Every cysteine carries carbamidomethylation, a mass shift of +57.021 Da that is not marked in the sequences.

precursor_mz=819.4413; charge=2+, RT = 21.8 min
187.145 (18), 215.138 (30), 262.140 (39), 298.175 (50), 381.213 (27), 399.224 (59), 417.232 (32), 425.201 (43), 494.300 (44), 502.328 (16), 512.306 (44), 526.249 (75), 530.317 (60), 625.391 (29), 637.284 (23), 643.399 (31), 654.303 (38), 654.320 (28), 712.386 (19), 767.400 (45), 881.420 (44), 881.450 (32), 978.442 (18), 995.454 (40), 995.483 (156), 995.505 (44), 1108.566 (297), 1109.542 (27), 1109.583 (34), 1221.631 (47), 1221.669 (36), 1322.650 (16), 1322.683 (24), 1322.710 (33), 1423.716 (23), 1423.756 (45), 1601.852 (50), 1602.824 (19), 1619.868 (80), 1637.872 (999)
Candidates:
1) ITTTLLNNLQTYDK, 99%
Mods: none | Theoretical neutral mass: 1636.8672 Da | Error: +0.5 ppm | Share of listed intensity explained: 80% | Cleavages seen: 11 of 13 | Neutral mass: 1636.868 Da | Stretches of unproven order: I1-T2, D13-K14
Interpreted peaks:
187.145 18 a2
215.138 30 b2
262.140 39 y2
298.175 50 b3-H2O
381.213 27 ?
399.224 59 b4-H2O
417.232 32 b4
425.201 43 y3
494.300 44 ?
502.328 16 ?
512.306 44 b5-H2O
526.249 75 y4
530.317 60 b5
625.391 29 b6-H2O
637.284 23 y5-NH3
643.399 31 b6
654.303 38 y5
654.320 28 ?
712.386 19 y12++
767.400 45 y6
881.420 44 ?
881.450 32 y7
978.442 18 y8-NH3
995.454 40 ?
995.483 156 y8
995.505 44 ?
1108.566 297 y9
1109.542 27 ?
1109.583 34 ?
1221.631 47 y10
1221.669 36 ?
1322.650 16 ?
1322.683 24 y11
1322.710 33 ?
1423.716 23 ?
1423.756 45 y12
1601.852 50 ?
1602.824 19 ?
1619.868 80 ?
1637.872 999 precursor

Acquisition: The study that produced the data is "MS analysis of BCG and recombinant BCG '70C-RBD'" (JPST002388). Experimental condition: organism: Mycobacterium bovis BCG; medium: Sauton medium; extract: SDS-PAGE gel band, in-gel trypsin digest. Protein cleavage by trypsin. The mass spectrometer was TripleTOF 5600.